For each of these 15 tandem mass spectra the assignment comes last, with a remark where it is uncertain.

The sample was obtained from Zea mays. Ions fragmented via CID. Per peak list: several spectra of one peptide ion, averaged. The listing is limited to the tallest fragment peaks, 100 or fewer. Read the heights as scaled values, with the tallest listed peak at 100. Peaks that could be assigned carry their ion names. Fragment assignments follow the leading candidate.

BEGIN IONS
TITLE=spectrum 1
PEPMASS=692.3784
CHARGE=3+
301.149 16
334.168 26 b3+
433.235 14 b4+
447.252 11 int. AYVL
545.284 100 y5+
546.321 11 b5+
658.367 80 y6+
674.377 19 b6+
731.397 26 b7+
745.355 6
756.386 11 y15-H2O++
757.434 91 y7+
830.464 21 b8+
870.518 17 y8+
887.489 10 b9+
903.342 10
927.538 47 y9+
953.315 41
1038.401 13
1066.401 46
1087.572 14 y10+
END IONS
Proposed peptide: VAYVLQGVGTC[Carbamidomethyl]GLVLPEATK (firm)
Modified residues: carbamidomethylation on C11
Bonds covered: 13 of 19
Stretches of unproven order: V1-Y3, P16-K20

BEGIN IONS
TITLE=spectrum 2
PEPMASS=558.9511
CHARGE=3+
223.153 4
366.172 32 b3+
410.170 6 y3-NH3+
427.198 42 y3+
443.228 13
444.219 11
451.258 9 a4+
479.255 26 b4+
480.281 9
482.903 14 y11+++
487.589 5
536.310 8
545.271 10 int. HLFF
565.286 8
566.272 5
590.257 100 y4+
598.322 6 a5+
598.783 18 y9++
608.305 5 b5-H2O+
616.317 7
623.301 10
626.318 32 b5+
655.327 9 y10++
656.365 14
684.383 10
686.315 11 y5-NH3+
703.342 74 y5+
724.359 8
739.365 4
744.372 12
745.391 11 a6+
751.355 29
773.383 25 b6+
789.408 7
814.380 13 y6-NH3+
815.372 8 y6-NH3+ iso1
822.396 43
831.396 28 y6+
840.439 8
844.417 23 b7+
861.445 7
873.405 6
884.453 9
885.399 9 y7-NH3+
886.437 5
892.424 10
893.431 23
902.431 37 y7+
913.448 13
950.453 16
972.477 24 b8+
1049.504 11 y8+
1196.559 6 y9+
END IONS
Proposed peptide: VEHLFFAQLYHDR (firm)
Modified residues: none
Bonds covered: 9 of 12
Stretches of unproven order: V1-E2, H11-R13

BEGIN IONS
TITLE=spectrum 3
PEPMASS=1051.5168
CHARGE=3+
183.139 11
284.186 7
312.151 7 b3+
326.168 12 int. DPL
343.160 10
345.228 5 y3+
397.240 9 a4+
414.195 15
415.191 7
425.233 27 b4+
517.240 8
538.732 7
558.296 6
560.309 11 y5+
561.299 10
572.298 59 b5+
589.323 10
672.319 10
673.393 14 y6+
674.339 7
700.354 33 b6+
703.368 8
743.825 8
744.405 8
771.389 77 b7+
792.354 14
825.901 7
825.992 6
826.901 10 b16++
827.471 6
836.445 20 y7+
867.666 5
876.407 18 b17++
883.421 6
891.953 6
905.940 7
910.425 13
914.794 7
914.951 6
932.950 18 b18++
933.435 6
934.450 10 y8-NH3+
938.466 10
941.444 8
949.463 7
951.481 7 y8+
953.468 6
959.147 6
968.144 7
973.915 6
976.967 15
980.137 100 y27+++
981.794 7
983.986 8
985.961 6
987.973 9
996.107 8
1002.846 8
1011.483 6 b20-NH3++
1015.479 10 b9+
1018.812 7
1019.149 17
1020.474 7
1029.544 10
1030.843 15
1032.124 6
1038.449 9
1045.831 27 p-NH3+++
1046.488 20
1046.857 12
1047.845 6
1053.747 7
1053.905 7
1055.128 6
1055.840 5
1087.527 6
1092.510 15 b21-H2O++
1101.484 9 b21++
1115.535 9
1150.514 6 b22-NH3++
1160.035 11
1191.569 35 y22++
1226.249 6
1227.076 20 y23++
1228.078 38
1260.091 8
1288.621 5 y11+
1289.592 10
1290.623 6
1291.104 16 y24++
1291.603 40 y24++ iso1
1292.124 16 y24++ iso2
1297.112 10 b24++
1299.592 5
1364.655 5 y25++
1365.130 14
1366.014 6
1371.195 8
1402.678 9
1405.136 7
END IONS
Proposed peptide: VDPLFQAPM[Oxidation]GDGTHVAVLSSYDYISQGLR (firm)
Modified residues: oxidation on M9
Bonds covered: 15 of 28
Stretches of unproven order: V1-D2, P8-M9, G10-A16, S19-Y21, S25-Q26, G27-R29

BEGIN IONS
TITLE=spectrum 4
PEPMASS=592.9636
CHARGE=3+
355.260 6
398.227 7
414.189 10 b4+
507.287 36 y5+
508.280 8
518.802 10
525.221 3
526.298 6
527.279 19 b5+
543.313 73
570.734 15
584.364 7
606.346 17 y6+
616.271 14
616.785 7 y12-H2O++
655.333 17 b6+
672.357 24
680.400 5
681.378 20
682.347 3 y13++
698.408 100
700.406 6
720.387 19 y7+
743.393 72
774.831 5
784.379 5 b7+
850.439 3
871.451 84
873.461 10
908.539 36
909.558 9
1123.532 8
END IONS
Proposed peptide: VGEQLQESGENVFVGGK (good)
Modified residues: none
Bonds covered: 7 of 16
Stretches of unproven order: V1-Q4, S8-E10, F13-K17

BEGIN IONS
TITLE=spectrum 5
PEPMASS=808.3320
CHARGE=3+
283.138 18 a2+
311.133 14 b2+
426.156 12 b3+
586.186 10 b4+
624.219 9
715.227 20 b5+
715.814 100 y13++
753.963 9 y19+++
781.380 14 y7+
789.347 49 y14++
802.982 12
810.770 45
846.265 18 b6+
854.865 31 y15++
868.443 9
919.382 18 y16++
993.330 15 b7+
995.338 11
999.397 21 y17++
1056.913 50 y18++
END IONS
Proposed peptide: YFDC[Carbamidomethyl]EMFPANDDHPSHDVAR (good)
Modified residues: carbamidomethylation on C4
Bonds covered: 8 of 19
Stretches of unproven order: P8-H13, P14-R20

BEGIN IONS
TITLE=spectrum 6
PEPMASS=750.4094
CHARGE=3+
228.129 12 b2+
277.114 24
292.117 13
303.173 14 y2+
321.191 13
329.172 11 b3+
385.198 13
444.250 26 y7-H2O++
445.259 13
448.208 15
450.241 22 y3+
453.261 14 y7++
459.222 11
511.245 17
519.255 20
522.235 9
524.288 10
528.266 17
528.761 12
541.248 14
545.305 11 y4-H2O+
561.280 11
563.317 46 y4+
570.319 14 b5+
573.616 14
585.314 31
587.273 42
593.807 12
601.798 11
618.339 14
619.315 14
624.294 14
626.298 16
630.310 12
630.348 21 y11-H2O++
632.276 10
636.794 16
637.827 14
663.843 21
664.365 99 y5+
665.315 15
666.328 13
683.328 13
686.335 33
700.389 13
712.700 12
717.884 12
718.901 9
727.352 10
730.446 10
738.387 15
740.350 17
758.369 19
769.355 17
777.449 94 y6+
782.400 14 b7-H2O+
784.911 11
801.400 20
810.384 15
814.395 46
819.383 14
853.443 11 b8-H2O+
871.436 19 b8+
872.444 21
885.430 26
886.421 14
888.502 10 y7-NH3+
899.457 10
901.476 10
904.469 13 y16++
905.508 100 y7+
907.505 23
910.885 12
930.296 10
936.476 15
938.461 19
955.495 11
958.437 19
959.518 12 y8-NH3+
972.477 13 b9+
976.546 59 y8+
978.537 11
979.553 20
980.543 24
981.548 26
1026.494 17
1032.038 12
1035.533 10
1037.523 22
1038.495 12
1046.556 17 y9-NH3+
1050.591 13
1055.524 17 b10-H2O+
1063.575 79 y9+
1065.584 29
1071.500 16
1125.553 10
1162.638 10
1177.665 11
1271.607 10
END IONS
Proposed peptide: VQTLQTEATTLSAQLTLFQR (firm)
Modified residues: none
Bonds covered: 14 of 19
Stretches of unproven order: V1-Q2, T6-A8, T10-L11, Q19-R20

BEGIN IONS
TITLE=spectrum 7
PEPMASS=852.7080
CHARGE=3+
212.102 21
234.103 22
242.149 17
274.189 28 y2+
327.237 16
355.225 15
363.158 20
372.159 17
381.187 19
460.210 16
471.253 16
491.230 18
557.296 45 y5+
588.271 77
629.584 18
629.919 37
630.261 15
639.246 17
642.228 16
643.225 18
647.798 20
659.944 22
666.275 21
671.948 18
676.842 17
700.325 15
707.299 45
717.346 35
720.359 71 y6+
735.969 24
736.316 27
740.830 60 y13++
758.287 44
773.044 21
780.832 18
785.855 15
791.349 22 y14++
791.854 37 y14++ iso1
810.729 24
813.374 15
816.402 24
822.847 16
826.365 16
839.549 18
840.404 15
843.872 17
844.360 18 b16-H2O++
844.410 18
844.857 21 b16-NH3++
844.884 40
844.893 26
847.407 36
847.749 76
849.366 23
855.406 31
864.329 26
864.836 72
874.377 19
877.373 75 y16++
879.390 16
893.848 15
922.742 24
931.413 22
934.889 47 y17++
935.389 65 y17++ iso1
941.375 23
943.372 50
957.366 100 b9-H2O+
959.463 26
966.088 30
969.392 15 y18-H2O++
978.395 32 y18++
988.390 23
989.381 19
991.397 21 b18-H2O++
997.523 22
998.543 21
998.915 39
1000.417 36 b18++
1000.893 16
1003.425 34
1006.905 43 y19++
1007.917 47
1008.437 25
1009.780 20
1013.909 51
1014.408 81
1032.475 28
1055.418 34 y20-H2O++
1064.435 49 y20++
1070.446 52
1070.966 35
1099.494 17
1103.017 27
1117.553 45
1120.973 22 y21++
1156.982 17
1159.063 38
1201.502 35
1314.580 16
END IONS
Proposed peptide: W[Oxidation]ILDGSN[Deamidated]GDTGANSYHMYPADVR (firm)
Modified residues: oxidation on W1 and deamidation on N7
Bonds covered: 11 of 22
Stretches of unproven order: W1-I2, G8-D9, G11-M17, P19-D21, V22-R23

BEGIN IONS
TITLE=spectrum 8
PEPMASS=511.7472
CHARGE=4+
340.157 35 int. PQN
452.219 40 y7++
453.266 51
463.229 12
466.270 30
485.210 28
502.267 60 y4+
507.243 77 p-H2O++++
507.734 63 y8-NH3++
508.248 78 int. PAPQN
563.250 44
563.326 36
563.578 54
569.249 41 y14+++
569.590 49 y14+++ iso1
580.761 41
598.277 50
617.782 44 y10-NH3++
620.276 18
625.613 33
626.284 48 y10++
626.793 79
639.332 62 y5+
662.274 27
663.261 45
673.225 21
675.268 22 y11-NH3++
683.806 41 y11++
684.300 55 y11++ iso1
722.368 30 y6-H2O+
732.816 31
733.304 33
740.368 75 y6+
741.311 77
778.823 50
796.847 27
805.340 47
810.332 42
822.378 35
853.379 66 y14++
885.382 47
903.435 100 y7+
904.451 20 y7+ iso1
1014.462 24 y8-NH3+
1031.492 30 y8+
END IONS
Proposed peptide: VAPAPQNDGYQYTHFAHK (good)
Modified residues: none
Bonds covered: 8 of 17
Stretches of unproven order: V1-A4, P5-N7, G9-Y10, F15-K18

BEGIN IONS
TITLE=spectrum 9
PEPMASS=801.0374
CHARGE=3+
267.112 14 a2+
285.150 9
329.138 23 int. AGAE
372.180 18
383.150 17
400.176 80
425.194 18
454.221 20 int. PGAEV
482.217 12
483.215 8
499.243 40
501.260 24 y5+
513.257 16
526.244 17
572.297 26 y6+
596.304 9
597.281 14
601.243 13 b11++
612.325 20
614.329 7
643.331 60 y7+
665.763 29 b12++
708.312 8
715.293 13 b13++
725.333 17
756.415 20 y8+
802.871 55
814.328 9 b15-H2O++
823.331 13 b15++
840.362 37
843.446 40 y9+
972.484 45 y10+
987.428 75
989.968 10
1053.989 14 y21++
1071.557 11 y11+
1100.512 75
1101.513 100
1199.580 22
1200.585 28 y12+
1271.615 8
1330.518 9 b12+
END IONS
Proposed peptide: YMETAEHNPGAEVESIAAGAEPK (good)
Modified residues: none
Bonds covered: 9 of 22
Stretches of unproven order: Y1-M2, E3-A11, G19-K23

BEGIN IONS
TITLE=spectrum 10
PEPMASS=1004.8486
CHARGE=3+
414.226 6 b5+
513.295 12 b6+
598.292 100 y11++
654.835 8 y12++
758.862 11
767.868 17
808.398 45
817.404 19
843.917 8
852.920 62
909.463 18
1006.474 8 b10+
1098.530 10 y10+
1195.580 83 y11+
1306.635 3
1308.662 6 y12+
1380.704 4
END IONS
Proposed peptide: VGGTVVYDNTLWAGTVALPPDAPLSDLDR (tentative)

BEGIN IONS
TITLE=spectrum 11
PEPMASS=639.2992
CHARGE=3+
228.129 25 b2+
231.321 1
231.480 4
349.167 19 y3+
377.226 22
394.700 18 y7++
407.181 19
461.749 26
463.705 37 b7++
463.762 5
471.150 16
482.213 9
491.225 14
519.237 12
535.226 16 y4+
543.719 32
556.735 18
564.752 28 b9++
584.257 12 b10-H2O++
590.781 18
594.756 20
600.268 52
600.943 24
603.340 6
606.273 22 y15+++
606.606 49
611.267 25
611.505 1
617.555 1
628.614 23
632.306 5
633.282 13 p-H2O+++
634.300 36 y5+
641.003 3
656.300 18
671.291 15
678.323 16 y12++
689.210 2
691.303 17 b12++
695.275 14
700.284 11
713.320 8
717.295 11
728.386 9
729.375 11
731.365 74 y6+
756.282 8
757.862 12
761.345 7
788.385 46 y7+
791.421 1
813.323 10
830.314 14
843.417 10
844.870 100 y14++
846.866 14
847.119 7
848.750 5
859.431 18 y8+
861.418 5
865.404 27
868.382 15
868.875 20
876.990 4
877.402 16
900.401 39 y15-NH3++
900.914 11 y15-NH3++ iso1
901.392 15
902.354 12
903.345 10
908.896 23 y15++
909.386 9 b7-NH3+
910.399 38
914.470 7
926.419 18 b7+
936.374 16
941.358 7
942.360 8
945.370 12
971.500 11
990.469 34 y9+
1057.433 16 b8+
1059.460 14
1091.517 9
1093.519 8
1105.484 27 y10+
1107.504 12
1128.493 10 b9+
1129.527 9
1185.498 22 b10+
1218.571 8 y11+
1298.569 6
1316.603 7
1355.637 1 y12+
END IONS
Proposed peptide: VQWM[Oxidation]HIDMAGPVWSDK (fair); else VQW[Oxidation]MHIDMAGPVWSDK (speculative)
The site of the modification is ambiguous.

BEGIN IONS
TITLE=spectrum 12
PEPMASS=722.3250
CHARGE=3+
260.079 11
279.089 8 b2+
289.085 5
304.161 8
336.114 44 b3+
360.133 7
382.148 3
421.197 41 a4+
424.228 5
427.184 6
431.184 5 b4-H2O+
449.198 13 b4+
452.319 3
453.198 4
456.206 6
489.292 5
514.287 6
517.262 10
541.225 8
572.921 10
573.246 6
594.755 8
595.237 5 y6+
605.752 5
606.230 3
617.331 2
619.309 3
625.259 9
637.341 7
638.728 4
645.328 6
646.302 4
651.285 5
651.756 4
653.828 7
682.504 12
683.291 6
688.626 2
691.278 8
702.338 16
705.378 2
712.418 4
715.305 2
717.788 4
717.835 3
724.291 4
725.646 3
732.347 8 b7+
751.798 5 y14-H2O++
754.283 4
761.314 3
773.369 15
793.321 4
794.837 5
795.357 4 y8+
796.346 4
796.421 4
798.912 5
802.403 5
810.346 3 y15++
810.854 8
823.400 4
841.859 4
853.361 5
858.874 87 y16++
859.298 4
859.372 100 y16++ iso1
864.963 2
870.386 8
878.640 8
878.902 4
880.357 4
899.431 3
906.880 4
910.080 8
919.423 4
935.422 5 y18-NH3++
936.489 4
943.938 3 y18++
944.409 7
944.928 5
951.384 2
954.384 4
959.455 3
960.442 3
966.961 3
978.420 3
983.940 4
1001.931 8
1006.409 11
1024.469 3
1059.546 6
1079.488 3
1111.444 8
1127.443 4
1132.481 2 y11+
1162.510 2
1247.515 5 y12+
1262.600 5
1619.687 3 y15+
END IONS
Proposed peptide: YDGIPVSWDEHAVTSC[Carbamidomethyl]SGGK (firm)
Modified residues: carbamidomethylation on C16
Bonds covered: 9 of 19
Stretches of unproven order: Y1-D2, V6-S7, E10-A12, V13-T14, S15-K20

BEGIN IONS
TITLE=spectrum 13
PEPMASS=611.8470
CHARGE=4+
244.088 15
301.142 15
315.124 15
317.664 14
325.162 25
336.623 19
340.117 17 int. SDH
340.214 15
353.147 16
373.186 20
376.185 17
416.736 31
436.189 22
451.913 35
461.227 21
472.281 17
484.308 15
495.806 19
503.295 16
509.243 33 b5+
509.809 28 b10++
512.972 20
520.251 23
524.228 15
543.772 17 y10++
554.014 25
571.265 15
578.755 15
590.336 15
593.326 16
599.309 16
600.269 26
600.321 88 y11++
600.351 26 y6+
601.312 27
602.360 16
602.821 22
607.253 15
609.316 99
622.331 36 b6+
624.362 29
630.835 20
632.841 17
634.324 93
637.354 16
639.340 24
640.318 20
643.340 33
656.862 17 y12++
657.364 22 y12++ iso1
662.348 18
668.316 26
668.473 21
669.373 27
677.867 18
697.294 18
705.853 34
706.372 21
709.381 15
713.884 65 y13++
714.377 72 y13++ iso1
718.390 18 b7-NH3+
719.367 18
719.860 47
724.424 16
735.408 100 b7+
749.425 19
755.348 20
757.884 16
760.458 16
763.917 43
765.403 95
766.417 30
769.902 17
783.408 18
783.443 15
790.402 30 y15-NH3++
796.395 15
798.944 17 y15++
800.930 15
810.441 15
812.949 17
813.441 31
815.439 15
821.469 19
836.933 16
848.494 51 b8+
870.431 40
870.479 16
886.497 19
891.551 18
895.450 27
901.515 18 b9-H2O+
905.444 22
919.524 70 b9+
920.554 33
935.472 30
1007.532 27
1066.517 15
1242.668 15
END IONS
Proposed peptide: VSQHGILLAVNIISDHFGPIVSK (good)
Modified residues: none
Bonds covered: 10 of 22
Stretches of unproven order: V1-G5, S14-F17, G18-K23

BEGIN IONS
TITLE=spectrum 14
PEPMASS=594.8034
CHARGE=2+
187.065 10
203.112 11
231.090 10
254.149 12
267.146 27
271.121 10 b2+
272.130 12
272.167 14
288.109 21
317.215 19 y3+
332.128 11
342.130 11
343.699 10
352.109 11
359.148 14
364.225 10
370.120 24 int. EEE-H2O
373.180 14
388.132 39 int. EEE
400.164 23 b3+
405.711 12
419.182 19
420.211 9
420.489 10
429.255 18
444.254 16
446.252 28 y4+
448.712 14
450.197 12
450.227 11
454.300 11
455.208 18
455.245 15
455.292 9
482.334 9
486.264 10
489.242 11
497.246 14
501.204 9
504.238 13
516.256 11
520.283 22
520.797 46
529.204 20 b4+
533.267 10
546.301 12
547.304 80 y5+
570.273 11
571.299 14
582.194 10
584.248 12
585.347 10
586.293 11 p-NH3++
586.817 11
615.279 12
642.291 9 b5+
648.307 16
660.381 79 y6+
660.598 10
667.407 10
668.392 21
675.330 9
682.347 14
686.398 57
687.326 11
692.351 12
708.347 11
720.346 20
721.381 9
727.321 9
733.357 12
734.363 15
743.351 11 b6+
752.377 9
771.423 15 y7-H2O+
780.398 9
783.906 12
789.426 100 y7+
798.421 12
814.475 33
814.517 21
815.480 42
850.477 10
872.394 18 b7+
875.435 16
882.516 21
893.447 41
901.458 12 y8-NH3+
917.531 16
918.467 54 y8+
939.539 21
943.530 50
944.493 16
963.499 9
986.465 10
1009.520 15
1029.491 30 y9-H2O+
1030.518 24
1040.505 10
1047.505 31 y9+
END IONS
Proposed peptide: [Acetyl]-VEEEITEGLK (firm)
Modified residues: acetylation on the N-terminus
Bonds covered: 7 of 9
Stretches of unproven order: G8-K10

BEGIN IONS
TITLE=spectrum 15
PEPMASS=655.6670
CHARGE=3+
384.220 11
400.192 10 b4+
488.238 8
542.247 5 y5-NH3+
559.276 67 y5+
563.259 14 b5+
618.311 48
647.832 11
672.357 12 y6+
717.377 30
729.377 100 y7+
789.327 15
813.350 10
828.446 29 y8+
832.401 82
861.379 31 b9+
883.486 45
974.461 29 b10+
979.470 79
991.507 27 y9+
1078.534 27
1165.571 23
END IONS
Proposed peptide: WAAAYPGSGLYVGLPASER (good)
Modified residues: none
Bonds covered: 8 of 18
Stretches of unproven order: W1-A4, P6-G9, P15-R19